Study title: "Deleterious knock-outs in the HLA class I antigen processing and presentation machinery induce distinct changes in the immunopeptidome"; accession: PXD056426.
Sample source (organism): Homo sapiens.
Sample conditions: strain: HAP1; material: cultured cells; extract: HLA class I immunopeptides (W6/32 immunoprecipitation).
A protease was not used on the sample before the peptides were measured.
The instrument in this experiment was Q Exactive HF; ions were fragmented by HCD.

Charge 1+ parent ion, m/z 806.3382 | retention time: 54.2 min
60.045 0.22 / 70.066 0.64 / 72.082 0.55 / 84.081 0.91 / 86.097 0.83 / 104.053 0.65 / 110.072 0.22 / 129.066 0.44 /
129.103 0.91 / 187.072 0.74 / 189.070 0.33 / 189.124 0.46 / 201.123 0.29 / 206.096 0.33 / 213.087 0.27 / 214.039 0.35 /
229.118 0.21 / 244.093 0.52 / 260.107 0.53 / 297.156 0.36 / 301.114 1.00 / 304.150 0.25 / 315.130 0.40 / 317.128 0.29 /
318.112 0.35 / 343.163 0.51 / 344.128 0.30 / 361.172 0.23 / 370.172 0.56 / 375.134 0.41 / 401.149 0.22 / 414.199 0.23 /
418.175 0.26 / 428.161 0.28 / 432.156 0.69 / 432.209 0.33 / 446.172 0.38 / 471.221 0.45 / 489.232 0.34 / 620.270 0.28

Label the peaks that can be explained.
ion	m/z
y2	189.124
y3	304.150
y4	361.172
y5	432.209
y6	489.232
y7	620.270
b2	187.072
b3	318.112
b4	375.134
b5	446.172
y4-H2O	343.163
y5-H2O	414.199
y6-H2O	471.221
b5-H2O	428.161
a5	418.175
int AGD	244.093
int MGA	260.107
int GAGD	301.114
int MGAG	317.128
immonium L/I	86.097
immonium M	104.053

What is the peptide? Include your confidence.
GEMGAGDGL
Posterior probability: 99%